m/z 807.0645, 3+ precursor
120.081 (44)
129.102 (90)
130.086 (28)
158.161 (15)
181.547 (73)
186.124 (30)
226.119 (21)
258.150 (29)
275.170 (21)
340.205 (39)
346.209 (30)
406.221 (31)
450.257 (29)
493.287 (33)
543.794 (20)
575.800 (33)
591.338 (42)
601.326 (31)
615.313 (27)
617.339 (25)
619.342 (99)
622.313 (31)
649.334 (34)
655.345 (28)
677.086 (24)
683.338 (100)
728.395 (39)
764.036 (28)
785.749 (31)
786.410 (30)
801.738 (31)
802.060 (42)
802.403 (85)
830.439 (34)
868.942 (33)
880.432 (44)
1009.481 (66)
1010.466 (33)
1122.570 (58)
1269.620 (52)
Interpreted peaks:
y2 +QK: 275.170
y3 +A: 346.209
y4 +F: 493.287
y5 +E: 622.313
y8 +NGS: 880.432
y9 +E: 1009.481
y10 +I: 1122.570
y11 +F: 1269.620
y16++: 868.942
b2 +KG: 186.124
b7: 683.338
b12++: 575.800
b13++ +F: 649.334
y1-H2O: 129.102
y1-NH3: 130.086
y2-NH3: 258.150
b4-CH4SO: 406.221
b10-CH4SO: 830.439
imm(F): 120.081
Putative IDs:
1) KGM(ox)HGGVPGGKQFIENGSEFAQK [90%]
PTMs: oxidation on M3; Error: -1.4 ppm; Protein match: Extracellular glycoprotein lacritin (LACRT, Q9GZZ8); Residues: 104-126; Organism: Homo sapiens; Stretches of unproven order: K1-G2, M3-V7, P8-Q12, N16-S18, Q22-K23

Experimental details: The analysed material came from Homo sapiens. Recorded for this sample: material: tear fluid; extract: endogenous peptides (10 kDa filtrate). No protease digestion was performed before the peptides were measured. MS2 spectra: HCD, acquired on Orbitrap Eclipse.